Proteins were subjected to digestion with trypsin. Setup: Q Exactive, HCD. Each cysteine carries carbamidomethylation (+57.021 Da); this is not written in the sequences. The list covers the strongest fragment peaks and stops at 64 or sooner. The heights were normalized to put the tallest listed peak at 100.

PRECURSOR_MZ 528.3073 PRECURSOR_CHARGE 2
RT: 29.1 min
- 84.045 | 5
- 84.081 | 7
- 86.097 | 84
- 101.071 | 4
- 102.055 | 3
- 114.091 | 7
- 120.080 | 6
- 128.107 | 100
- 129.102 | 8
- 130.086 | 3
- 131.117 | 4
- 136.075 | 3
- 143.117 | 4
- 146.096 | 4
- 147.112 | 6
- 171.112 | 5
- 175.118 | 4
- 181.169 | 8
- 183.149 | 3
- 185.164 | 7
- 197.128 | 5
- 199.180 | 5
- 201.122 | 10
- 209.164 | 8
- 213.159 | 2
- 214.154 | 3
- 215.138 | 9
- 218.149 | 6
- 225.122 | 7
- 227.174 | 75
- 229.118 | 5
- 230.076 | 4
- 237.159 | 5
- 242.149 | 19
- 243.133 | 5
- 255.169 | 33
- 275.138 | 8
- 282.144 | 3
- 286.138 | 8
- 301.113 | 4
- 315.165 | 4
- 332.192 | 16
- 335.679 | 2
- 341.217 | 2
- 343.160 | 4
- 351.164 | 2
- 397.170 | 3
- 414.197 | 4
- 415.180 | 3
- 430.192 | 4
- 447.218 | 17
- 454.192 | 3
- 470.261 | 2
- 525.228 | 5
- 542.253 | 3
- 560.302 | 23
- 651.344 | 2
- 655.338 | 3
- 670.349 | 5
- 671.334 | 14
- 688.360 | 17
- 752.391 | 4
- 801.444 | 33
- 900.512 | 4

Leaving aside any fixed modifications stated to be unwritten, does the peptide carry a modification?
Yes, the peptide has acetylation on the N-terminus.

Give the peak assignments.
y1 +K = 147.112 | y2 +A = 218.149 | y3 +N = 332.192 | y4 +D = 447.218 | y5 +I = 560.302 | y6 +Q = 688.360 | y7 +L = 801.444 | y8 +V = 900.512 | b2 +[+42.0106]-LV = 255.169 | y1-H2O = 129.102 | y1-NH3 = 130.086 | y2-NH3 = 201.122 | y3-NH3 = 315.165 | y4-NH3 = 430.192 | y6-H2O = 670.349 | y6-NH3 = 671.334 | y6-H2O++ = 335.679 | b2-H2O = 237.159 | a1 = 128.107 | a2 = 227.174 | int VL-CO = 185.164 | int VL = 213.159 | int LQ-CO = 214.154 | int ID = 229.118 | int DN = 230.076 | int LQ = 242.149 | int DNA = 301.113 | int VLQ = 341.217 | int IDN = 343.160 | int IDNA = 414.197 | int LQID = 470.261 | imm. Q-NH3 = 84.045 | imm. K-NH3 = 84.081 | imm. L/I = 86.097 | imm. Q = 101.071

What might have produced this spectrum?
[+42.0106]-LVLQIDNAK
Probability correct: 0.90

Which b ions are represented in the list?
b2.

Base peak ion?
Peak at m/z 128.107, assigned a1: the first residue (L), charge 1+, minus CO.

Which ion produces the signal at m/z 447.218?
At m/z 447.218: y4, corresponding to the last 4 residues (DNAK), charge 1+.

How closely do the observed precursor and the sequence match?
Theoretical m/z 528.3084; mass error -2.1 ppm.